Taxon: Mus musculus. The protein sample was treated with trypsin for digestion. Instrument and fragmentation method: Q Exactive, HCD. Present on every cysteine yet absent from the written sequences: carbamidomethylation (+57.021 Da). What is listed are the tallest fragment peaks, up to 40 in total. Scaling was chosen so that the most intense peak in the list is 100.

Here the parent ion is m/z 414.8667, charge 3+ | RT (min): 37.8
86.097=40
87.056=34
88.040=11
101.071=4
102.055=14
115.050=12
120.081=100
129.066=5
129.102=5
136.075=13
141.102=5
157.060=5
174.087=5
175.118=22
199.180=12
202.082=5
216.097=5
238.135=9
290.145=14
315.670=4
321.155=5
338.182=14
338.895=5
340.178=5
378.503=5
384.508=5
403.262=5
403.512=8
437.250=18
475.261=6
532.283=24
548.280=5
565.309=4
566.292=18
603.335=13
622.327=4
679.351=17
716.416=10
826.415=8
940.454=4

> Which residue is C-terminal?
Residue: arginine (R).

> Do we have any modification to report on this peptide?
Yes, it bears a diglycine remnant of ubiquitin on K7.

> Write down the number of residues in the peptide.
Its length is 9 residues.

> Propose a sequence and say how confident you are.
NSTNFFK[+114.0429]DR, 99%

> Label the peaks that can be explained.
120.081 -> immonium F, 87.056 -> a_1, 532.283 -> y_3, 175.118 -> y_1, 679.351 -> y_4, 290.145 -> y_2, 88.040 -> immonium D, 826.415 -> y_5, 340.178 -> y_4(2+), 216.097 -> int. TN, 202.082 -> b_2, 174.087 -> a_2, 940.454 -> y_6